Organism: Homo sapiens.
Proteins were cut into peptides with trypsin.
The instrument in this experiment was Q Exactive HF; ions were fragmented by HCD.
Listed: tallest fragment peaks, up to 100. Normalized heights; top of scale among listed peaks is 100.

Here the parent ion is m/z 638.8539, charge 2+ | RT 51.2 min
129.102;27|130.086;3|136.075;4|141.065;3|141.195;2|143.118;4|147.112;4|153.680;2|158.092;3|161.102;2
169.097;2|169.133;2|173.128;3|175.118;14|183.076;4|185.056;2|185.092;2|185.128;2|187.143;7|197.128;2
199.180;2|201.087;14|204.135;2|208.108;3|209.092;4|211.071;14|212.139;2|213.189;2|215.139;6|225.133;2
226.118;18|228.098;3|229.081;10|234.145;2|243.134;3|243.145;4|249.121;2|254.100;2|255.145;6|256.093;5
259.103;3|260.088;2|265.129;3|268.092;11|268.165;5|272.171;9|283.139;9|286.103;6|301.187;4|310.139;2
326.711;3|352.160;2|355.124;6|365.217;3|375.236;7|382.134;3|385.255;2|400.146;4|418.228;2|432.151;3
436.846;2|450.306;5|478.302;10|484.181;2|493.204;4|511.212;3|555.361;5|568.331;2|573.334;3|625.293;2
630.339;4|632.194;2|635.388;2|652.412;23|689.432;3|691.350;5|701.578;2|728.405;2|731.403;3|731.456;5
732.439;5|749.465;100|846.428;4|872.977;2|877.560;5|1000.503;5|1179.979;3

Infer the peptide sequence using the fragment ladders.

At charge 2+, a precursor m/z of 638.8539 gives a neutral mass of 1275.693 Da.

The y series is read from the C-terminus and starts from water plus a proton (19.018):
y1 175.118: +156.100 = R
y2 272.171: +97.053 = P
y3 385.255: +113.084 = L/I
y5 555.361: +170.106 = a mass that would fit A + V, or G + L/I
y6 652.412: +97.051 = P
y7 749.465: +97.053 = P
y8 877.560: +128.095 = K
MH+ exceeds the last y ion by 399.14, corresponding to a stretch of undetermined residues

b series, N-terminal residue first, counted from a proton (1.007):
b2 229.081: +228.074 = a mass that would fit M + P, or N + N
b3 286.103: +57.022 = G
b4 400.146: +114.043 = N
b6 625.293: +225.147 = a mass that would fit K + P

Partial sequence: [228.074 Da]GNKPP[170.106 Da]LPR. L = Leu or Ile.

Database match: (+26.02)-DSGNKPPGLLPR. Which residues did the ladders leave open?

(+26.02)-DS accounts for the 228.074 gap (calc. 228.075).
GL accounts for the 170.106 gap (calc. 170.106).
The peptide's calculated mass is 1275.694 Da.

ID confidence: good
Annotated peaks:
175.118 y1
272.171 y2
385.255 y3
555.361 y5
652.412 y6
326.711 y6++
749.465 y7
375.236 y7++
877.560 y8
568.331 y11++
229.081 b2
286.103 b3
400.146 b4
625.293 b6
158.092 y1-NH3
255.145 y2-NH3
635.388 y6-NH3
732.439 y7-NH3
211.071 b2-H2O
268.092 b3-H2O
382.134 b4-H2O
511.212 b5-NH3
201.087 a2
630.339 precursor-NH3++
243.145 int NK
259.103 int SGN
268.165 int PGL
365.217 int PPGL
478.302 int PPGLL